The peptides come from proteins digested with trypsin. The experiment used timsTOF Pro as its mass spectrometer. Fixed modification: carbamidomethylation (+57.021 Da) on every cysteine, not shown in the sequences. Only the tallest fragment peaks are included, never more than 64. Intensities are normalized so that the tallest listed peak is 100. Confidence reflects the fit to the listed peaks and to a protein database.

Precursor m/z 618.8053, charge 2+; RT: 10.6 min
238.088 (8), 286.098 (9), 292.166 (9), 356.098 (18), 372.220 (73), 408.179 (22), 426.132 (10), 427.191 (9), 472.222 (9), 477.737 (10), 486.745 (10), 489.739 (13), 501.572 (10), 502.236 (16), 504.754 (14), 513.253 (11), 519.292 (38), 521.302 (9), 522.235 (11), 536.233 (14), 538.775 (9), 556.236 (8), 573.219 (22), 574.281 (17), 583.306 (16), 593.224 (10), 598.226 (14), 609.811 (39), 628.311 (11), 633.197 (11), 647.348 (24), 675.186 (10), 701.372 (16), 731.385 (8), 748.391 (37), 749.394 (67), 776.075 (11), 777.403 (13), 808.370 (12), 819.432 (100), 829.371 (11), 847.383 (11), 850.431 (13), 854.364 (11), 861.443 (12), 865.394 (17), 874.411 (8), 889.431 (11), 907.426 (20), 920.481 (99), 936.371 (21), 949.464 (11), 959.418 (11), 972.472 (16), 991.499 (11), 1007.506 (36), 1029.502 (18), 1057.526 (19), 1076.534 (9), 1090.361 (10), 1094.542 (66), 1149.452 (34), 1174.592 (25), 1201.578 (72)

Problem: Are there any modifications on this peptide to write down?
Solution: Nope.

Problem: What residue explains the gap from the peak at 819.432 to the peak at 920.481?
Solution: gap=101.049; residue=threonine (T); residue mass=101.048

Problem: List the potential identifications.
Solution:
1) AASSTATQFPQK, very high, 99%

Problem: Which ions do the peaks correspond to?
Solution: y3 = 372.220 | y4 = 519.292 | y10-H2O^2 = 538.775 | y11-H2O^2 = 574.281 | y11^2 = 583.306 | precursor-H2O^2 = 609.811 | y5 = 647.348 | y6-NH3 = 731.385 | y6 = 748.391 | y7 = 819.432 | b9-H2O = 847.383 | b9 = 865.394 | y8 = 920.481 | y9 = 1007.506 | y10-H2O = 1076.534 | y10 = 1094.542

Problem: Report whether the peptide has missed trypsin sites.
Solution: No.

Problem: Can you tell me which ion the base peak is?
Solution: Ion y7 is the peak at m/z 819.432: the last 7 residues (ATQFPQK), charge 1+.